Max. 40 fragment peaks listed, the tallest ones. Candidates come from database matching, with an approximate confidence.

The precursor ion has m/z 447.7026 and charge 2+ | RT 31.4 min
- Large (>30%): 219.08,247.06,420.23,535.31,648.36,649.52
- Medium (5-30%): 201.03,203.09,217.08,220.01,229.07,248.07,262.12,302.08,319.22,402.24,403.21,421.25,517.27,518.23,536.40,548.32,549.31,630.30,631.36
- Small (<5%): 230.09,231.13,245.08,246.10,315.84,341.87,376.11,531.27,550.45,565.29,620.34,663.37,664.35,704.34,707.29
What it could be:
1) DMLDTGSR 0.99
Formula: C34H59N11O15S
Calculated mass: 893.3913 Da
Error: -0.7 ppm
Explained intensity: 83%
Cleavages seen: 5 of 7
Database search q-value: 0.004
Precursor neutral mass: 893.391 Da
Specificity: one end was not made by the enzyme
Residues the ladder does not order: D1-M2, S7-R8
Fragment matches:
y2: 262.12
y3: 319.22
y4: 420.23
y5: 535.31
y6: 648.36
b2: 247.06
y2-NH3: 245.08
y3-NH3: 302.08
y4-H2O: 402.24
y4-NH3: 403.21
y5-H2O: 517.27
y6-H2O: 630.30
b2-H2O: 229.07
a2: 219.08
a5: 548.32
y4 isotope: 421.25
y5 isotope: 536.40
y6 isotope: 649.52

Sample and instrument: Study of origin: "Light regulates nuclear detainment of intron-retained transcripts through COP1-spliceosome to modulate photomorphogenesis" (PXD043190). Sample organism: Arabidopsis thaliana. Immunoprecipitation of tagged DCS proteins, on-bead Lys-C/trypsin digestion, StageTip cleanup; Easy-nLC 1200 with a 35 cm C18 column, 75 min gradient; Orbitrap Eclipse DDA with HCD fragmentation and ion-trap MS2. Experimental condition: genotype: DCS6 overexpression (YFP tag); treatment: immunoprecipitation bait DCS6 (YFP tag). Proteolysis: trypsin. Fragmented using HCD. Fragments were measured at unit resolution, so match them within 0.5 m/z.